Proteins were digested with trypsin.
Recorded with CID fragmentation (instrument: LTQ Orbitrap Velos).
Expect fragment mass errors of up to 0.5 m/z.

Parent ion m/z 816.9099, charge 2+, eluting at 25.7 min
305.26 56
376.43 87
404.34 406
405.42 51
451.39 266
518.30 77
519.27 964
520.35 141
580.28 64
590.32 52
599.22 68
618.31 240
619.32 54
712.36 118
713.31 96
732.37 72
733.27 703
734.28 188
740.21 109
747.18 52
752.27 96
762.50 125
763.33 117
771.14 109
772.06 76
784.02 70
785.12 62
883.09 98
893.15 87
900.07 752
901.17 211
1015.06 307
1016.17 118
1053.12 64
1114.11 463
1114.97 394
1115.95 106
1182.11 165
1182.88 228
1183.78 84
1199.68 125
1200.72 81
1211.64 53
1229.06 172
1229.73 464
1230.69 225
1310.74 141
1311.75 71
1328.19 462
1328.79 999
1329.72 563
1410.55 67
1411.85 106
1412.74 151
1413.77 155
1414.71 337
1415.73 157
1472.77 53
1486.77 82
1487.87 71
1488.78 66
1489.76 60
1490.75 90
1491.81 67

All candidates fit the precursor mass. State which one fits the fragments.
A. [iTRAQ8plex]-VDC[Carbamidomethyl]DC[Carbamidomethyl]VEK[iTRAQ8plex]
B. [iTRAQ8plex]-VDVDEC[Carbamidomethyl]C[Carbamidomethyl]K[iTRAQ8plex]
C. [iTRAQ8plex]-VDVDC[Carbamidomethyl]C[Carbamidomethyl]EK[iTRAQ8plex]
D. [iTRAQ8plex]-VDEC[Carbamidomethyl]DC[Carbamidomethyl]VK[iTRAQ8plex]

Candidate C. Compare the matched b and y ions: 8 for A, 11 for B, 14 for C and 6 for D.

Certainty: almost certain
Fragment matches: 404.34 -> b1 | 405.42 -> b1 isotope | 451.39 -> y1 | 519.27 -> b2 | 520.35 -> b2 isotope | 580.28 -> y2 | 590.32 -> a3 | 618.31 -> b3 | 619.32 -> b3 isotope | 733.27 -> b4 | 734.28 -> b4 isotope | 740.21 -> y3 | 893.15 -> b5 | 900.07 -> y4 | 901.17 -> y4 isotope | 1015.06 -> y5 | 1016.17 -> y5 isotope | 1114.11 -> y6 | 1114.97 -> y6 isotope | 1211.64 -> y7-18 | 1229.73 -> y7 | 1230.69 -> y7 isotope